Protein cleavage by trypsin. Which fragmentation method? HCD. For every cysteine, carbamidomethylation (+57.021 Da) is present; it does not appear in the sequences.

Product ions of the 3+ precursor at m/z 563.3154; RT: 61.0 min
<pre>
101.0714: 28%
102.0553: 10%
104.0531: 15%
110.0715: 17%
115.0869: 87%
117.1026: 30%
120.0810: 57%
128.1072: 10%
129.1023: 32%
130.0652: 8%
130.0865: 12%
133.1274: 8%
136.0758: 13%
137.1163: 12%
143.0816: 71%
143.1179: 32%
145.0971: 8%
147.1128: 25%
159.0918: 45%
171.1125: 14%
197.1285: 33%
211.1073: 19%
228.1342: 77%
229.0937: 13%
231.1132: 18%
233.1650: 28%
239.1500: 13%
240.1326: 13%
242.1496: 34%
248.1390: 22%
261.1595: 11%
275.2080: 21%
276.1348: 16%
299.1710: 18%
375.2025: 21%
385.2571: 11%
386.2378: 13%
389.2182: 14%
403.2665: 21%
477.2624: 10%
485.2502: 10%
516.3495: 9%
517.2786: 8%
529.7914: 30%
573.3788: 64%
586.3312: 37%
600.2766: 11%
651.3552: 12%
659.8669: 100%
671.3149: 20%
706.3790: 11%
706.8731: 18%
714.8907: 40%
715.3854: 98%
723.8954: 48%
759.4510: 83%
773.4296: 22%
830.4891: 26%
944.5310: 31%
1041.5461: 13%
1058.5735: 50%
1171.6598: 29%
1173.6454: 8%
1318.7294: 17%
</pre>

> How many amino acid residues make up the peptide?
15 residues long.

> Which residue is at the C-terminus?
That is lysine (K).

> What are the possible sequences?
AAVQFLNNAWGIQKK 0.99

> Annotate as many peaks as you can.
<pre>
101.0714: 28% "imm. Q"
102.0553: 10% "?"
104.0531: 15% "?"
110.0715: 17% "?"
115.0869: 87% "a2"
117.1026: 30% "?"
120.0810: 57% "imm. F"
128.1072: 10% "?"
129.1023: 32% "y1-18"
130.0652: 8% "?"
130.0865: 12% "y1-17"
133.1274: 8% "?"
136.0758: 13% "?"
137.1163: 12% "?"
143.0816: 71% "b2"
143.1179: 32% "internal AV-28"
145.0971: 8% "?"
147.1128: 25% "y1"
159.0918: 45% "imm. W"
171.1125: 14% "internal AV"
197.1285: 33% "?"
211.1073: 19% "?"
228.1342: 77% "internal VQ"
229.0937: 13% "internal NN"
231.1132: 18% "?"
233.1650: 28% "internal FL-28"
239.1500: 13% "?"
240.1326: 13% "?"
242.1496: 34% "b3"
248.1390: 22% "internal QF-28"
261.1595: 11% "internal FL"
275.2080: 21% "y2"
276.1348: 16% "internal QF"
299.1710: 18% "internal AVQ"
375.2025: 21% "internal VQF"
385.2571: 11% "y3-18"
386.2378: 13% "y3-17"
389.2182: 14% "internal QFL"
403.2665: 21% "y3"
477.2624: 10% "?"
485.2502: 10% "internal WGIQ"
516.3495: 9% "y4"
517.2786: 8% "b5"
529.7914: 30% "y9^2"
573.3788: 64% "?"
586.3312: 37% "y10^2"
600.2766: 11% "?"
651.3552: 12% "y11-17^2"
659.8669: 100% "y11^2"
671.3149: 20% "?"
706.3790: 11% "?"
706.8731: 18% "?"
714.8907: 40% "?"
715.3854: 98% "y12-17^2"
723.8954: 48% "y12^2"
759.4510: 83% "y6"
773.4296: 22% "y13^2"
830.4891: 26% "y7"
944.5310: 31% "y8"
1041.5461: 13% "y9-17"
1058.5735: 50% "y9"
1171.6598: 29% "y10"
1173.6454: 8% "?"
1318.7294: 17% "y11"
</pre>